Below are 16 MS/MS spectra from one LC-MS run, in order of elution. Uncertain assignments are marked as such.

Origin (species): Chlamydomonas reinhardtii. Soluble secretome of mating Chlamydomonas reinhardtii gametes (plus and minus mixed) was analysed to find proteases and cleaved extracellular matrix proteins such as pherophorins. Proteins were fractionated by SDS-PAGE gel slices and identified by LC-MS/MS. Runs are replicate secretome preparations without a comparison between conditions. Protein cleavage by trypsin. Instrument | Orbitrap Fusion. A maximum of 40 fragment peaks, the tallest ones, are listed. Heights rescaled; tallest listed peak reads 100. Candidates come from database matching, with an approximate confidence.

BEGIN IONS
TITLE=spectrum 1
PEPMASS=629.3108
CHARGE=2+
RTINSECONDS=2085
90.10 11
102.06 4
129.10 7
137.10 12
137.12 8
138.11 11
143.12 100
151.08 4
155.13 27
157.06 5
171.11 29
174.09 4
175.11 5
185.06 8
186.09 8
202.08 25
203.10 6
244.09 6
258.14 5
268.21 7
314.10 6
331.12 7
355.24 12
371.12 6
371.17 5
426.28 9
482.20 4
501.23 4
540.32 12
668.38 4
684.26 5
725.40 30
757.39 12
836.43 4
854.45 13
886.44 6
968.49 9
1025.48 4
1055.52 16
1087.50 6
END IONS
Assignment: not identified

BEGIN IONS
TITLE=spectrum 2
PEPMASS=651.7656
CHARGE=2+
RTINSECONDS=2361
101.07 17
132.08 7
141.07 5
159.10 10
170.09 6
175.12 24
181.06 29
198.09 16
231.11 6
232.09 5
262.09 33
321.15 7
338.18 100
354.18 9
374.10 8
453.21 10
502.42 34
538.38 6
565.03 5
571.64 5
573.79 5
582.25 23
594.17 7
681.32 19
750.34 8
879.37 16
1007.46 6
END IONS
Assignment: unassigned

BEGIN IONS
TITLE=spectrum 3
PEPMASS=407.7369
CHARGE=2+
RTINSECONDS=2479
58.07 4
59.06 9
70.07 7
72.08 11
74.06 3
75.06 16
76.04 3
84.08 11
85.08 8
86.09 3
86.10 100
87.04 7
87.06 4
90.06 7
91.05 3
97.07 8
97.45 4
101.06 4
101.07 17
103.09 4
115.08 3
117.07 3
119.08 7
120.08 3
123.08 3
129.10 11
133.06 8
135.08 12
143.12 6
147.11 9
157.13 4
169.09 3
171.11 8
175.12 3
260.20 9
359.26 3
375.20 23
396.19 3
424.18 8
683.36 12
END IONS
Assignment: unidentified

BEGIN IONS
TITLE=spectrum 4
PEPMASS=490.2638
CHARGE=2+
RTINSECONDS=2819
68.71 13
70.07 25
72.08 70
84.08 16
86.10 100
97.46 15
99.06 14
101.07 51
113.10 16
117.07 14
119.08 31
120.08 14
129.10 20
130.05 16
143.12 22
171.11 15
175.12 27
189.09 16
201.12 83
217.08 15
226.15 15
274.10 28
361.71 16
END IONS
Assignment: no reliable match

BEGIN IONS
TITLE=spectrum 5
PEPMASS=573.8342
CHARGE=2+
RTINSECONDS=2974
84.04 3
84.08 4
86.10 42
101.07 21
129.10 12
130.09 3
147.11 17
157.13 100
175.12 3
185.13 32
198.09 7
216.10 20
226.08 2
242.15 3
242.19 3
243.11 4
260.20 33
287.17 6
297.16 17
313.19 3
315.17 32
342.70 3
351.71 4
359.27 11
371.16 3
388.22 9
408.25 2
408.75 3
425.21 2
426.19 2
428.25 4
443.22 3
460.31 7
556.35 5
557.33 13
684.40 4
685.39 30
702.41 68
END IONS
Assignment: unknown

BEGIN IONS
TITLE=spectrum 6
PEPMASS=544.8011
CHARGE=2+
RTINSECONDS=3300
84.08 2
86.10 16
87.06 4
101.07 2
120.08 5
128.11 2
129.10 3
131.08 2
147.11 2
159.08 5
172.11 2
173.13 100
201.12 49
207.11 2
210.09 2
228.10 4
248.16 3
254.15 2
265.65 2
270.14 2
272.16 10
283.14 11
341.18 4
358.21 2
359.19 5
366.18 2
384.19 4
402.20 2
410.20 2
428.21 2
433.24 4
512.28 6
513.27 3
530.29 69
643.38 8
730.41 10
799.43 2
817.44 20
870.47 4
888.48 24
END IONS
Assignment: unknown

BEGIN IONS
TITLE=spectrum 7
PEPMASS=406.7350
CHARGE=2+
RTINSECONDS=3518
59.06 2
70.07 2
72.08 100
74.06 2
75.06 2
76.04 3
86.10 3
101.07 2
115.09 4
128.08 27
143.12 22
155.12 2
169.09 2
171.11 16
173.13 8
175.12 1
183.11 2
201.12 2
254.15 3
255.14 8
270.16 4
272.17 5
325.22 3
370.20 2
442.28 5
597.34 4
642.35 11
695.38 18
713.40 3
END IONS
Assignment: unidentified

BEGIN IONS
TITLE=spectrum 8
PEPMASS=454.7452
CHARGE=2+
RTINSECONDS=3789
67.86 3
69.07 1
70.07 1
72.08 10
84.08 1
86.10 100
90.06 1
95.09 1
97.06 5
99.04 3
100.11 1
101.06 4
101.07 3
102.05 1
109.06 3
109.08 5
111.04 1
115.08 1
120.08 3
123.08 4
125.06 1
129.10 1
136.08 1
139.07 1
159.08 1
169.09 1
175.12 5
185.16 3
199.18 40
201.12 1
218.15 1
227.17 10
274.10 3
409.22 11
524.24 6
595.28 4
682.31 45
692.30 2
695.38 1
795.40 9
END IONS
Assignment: LLADSFSR, probability 25%; alternatively another sequence or form, probability 75%
Peak identities: 86.10 is imm. L/I, 120.08 is imm. F, 175.12 is y1, 199.18 is a2, 227.17 is b2, 274.10 is int ADS, 409.22 is y3, 682.31 is y6, 795.40 is y7

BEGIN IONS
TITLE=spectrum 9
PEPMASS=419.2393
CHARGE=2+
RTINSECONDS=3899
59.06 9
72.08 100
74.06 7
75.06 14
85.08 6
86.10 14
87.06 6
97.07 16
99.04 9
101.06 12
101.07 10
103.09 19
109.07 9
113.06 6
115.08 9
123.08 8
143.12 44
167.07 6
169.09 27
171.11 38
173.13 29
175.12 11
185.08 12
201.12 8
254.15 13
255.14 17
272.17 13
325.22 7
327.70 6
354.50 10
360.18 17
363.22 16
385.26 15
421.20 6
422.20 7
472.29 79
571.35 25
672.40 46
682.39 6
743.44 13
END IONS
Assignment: unassigned

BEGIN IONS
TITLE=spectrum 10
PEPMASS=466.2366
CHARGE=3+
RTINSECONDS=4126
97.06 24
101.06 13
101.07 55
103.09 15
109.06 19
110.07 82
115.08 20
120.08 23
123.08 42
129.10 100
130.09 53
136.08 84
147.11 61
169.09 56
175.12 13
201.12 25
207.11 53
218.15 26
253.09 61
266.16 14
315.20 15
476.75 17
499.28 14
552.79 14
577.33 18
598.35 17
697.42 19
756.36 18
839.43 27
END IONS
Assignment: no peptide assigned

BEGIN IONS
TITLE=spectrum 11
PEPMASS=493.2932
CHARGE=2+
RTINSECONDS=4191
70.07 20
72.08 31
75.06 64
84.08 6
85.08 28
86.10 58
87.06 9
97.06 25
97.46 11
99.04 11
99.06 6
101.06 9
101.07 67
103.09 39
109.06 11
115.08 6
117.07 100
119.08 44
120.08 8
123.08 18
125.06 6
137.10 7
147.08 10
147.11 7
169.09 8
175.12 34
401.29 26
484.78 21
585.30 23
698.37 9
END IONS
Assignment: unassigned

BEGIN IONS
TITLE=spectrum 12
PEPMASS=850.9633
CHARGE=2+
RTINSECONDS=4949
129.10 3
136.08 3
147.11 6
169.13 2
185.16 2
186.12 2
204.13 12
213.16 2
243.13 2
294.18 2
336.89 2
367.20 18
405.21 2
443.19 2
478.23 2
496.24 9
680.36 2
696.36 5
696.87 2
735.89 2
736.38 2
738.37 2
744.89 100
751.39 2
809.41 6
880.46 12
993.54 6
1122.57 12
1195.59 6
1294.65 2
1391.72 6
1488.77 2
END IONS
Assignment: unassigned

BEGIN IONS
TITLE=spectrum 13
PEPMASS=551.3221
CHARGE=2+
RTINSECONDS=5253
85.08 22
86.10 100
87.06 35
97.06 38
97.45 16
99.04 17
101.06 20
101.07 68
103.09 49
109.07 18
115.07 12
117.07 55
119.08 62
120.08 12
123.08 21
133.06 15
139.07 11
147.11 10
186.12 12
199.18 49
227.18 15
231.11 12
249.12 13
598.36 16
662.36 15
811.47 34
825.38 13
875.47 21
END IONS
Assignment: no peptide assigned

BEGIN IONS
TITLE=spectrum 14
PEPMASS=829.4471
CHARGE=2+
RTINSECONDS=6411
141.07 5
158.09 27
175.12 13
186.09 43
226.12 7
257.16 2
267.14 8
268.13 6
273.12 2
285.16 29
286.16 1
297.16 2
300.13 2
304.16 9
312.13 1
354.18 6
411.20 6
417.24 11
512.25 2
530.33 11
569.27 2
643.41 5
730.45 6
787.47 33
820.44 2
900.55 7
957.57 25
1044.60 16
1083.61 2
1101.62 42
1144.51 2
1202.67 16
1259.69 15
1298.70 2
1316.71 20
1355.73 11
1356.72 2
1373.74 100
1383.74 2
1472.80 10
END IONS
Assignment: GQVAVMADRLGGKAER, probability 40%; alternatively another sequence or form, probability 60%
Peak identities: 158.09 is a2, 175.12 is y1, 186.09 is b2, 257.16 is a3, 267.14 is b3-H2O, 268.13 is b3-NH3, 285.16 is b3, 304.16 is y2, 820.44 is prec-H2O++, 1373.74 is y13, 1472.80 is y14

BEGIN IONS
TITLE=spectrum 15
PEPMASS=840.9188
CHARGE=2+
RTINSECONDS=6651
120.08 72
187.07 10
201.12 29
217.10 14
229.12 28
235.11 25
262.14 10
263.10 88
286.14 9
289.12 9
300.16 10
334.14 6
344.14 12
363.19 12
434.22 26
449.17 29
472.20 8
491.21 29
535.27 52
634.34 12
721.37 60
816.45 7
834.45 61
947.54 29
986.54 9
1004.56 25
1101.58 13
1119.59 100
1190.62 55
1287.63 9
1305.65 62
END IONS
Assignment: unidentified

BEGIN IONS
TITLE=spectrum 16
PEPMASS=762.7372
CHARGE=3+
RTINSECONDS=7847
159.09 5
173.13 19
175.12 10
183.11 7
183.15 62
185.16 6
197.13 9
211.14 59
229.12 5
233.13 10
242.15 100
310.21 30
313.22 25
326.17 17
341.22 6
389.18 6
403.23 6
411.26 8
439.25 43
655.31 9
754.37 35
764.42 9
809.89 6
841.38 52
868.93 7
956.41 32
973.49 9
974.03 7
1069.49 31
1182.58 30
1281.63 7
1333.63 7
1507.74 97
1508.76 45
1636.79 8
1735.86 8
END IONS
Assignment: no reliable match